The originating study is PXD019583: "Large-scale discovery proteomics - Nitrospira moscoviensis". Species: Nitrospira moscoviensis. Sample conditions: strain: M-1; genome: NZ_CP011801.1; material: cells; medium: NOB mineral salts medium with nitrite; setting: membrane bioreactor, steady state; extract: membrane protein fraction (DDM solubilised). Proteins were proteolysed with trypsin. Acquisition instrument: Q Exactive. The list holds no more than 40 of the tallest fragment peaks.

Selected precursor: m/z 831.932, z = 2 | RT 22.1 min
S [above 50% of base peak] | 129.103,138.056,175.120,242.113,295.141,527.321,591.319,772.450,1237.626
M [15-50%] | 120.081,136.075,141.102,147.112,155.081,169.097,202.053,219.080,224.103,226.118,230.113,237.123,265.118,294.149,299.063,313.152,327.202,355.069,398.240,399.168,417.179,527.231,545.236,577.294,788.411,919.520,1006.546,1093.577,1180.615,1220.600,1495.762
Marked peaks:
147.112  y1 +K
772.450  y6
919.520  y7 +F
1006.546  y8 +S
1093.577  y9 +S
1180.615  y10 +S
1237.626  y11 +G
169.097  b2 +AP
226.118  b3 +G
313.152  b4 +S
129.103  y1-H2O
1220.600  y11-NH3
295.141  b4-H2O
141.102  a2
224.103  PGS-H2O internal
242.113  PGS internal
120.081  F immonium
Sequence: APGSIGSSSFPSRVWK
Confidence: 99%
PTMs: none | Formula: C75H115N21O22 | Explained intensity: 45% | Backbone bonds with an ion: 10 of 15 | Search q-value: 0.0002 | Protein match: Large ribosomal subunit protein uL3 (rplC, A0A0K2G9U3) | Protein positions: 139-154 | Taxon: Nitrospira moscoviensis | Neutral mass: 1661.849 Da